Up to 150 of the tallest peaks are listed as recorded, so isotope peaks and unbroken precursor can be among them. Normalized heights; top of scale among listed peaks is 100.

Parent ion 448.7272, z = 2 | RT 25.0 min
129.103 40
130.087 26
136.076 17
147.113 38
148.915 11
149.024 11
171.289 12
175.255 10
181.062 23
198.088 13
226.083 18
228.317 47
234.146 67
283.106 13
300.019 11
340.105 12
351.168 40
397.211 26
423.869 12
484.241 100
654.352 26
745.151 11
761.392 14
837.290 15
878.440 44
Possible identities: {"QNGLSYSK": 0.99}
Molecular formula: C38H61N11O14
Calculated monoisotopic mass: 895.4399 Da
Share of listed intensity explained: 56%
Bonds covered: 5 of 7
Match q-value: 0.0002
Protein's organism: Kingella kingae
Precursor neutral mass: 895.440 Da
Residues whose order the peaks leave open: Q1-N2, G3-L4
Marked peaks:
129.103 y1-H2O+
130.087 y1-NH3+
136.076 imm Y
147.113 y1+
226.083 b2-NH3+
234.146 y2+
283.106 b3-NH3+
397.211 y3+
484.241 y4+
654.352 y6+

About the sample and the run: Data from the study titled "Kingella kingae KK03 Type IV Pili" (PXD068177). The sample was sourced from Kingella kingae PYKK081. Conditions of this sample: strain: KK03; genotype: wild type; material: purified type IV pili; medium: chocolate agar. Digested with trypsin. What were the spectra measured on? Orbitrap Exploris 480.